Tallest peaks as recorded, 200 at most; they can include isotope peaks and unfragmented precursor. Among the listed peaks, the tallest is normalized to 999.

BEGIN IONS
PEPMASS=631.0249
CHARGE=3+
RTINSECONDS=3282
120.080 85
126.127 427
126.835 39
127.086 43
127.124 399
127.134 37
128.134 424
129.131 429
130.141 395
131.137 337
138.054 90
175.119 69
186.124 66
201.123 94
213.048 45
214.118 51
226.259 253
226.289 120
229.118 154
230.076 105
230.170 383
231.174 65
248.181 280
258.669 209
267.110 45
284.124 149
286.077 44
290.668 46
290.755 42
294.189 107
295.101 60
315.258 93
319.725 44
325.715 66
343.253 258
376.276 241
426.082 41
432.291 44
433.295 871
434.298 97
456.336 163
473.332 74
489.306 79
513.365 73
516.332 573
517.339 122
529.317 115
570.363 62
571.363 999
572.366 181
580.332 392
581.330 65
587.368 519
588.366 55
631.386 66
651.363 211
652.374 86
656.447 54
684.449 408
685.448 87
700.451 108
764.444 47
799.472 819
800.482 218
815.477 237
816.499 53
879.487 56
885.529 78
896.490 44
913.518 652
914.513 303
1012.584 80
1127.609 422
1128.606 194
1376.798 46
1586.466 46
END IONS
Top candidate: (tmt)-ILDIDNVDLAM(ox)GK(tmt)
Probability: 99%
Calculated monoisotopic mass: 1890.0538 Da | Error: -0.5 ppm | Explained intensity: 81% | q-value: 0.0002 | Protein: Mitochondrial import inner membrane translocase subunit TIM44 (TIMM44, O43615) | Protein positions: 369-381 | Species: Homo sapiens | Order taken from the database: none
Peak labels:
tag reporter	126.127
tag reporter	127.124
tag reporter	127.134
tag reporter	128.134
tag reporter	129.131
tag reporter	130.141
tag reporter	131.137
internal-NV-CO	186.124
internal-LD-CO	201.123
internal-NV	214.118
internal-LD	229.118
internal-DN	230.076
intact tag	230.170
intact tag iso1	231.174
y3-CH4SO^2+	258.669
y3^2+	290.668
a1	315.258
b1	343.253
y1	376.276
y2	433.295
y2 iso1	434.298
b2	456.336
y3-CH4SO	516.332
y3-CH4SO iso1	517.339
b3	571.363
b3 iso1	572.366
y3	580.332
y3 iso1	581.330
y4-CH4SO	587.368
y4-CH4SO iso1	588.366
y4	651.363
a4	656.447
b4	684.449
b4 iso1	685.448
y5-CH4SO	700.451
y5	764.444
b5	799.472
b5 iso1	800.482
y6-CH4SO	815.477
b6-NH3	896.490
b6	913.518
b7	1012.584
b8	1127.609
b8 iso1	1128.606

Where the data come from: The biological material was derived from Homo sapiens. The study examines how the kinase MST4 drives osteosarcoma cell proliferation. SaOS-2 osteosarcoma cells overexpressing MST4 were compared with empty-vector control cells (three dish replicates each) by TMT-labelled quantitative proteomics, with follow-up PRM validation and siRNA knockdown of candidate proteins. The sample: strain: SaOS-2; material: osteosarcoma cells; tmt mix: MST4 overexpression and empty vector control, three replicates each. Enzyme: trypsin. For these measurements the instrument was Orbitrap Fusion and fragmentation was done by HCD.